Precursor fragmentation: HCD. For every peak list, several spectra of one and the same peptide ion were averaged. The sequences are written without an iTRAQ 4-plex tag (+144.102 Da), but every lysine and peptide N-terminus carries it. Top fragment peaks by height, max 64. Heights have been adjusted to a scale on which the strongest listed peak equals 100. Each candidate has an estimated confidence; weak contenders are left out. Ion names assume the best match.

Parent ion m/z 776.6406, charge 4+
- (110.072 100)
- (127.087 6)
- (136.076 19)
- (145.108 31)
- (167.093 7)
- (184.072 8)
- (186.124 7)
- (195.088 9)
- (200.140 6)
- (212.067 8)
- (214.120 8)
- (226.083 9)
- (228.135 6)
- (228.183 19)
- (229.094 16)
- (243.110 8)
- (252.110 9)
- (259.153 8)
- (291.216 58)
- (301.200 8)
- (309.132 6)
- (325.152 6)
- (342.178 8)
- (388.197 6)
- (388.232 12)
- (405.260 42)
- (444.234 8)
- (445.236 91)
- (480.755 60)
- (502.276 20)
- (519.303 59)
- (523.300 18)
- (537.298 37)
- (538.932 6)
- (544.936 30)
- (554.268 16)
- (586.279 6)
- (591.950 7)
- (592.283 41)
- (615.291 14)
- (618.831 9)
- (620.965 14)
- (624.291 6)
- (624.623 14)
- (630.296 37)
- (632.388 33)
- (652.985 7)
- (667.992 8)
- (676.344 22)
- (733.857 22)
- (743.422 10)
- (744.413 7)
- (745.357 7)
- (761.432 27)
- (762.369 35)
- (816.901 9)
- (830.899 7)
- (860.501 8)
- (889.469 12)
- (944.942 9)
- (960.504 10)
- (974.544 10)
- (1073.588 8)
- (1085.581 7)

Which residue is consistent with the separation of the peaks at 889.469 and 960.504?
The spacing of 71.035 matches alanine (A), whose residue mass is 71.037.

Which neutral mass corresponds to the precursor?
3102.533 Da. Working: subtract the proton mass 1.00728 from the m/z, then multiply by 4.

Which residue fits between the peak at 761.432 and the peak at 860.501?
gap=99.069; residue=valine (V); residue mass=99.068

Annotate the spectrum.
110.072 is immonium H | 136.076 is immonium Y | 145.108 is whole tag | 167.093 is int(GH-CO) | 186.124 is int(NV-CO) | 195.088 is int(GH) | 200.140 is int(NI-CO) | 214.120 is int(NV) | 228.135 is int(NI) | 229.094 is int(NN) | 243.110 is int(QN) | 252.110 is int(HN) | 259.153 is b1 | 291.216 is y1 | 309.132 is int(GHN) | 342.178 is int(NNI) | 388.197 is b2 | 388.232 is y2-NH3 | 405.260 is y2 | 445.236 is b5^2 | 480.755 is b6^2 | 502.276 is y3-NH3 | 519.303 is y3 | 537.298 is b7^2 | 554.268 is b12^3 | 592.283 is b13^3 | 618.831 is b8^2 | 630.296 is b14^3 | 632.388 is y4 | 667.992 is b15^3 | 676.344 is b9^2 | 733.857 is b10^2 | 743.422 is y5-H2O | 744.413 is y5-H2O+i | 761.432 is y5 | 762.369 is b11^2 | 830.899 is b12^2 | 860.501 is y6 | 889.469 is b5 | 944.942 is b14^2 | 960.504 is b6 | 974.544 is y7 | 1073.588 is b7 | 1085.581 is y8-NH3

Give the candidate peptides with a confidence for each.
  NENKDAIYDDGHNNIQNVEINNK [firm, 99%]

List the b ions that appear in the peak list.
b1, b2, b5, b6, b7, b8, b9, b10, b11, b12, b13, b14 and b15.

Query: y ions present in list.
y1, y2, y3, y4, y5, y6 and y7.

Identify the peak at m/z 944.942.
Ion b14^2 is the peak at m/z 944.942: the first 14 residues (NENKDAIYDDGHNN), charge 2+.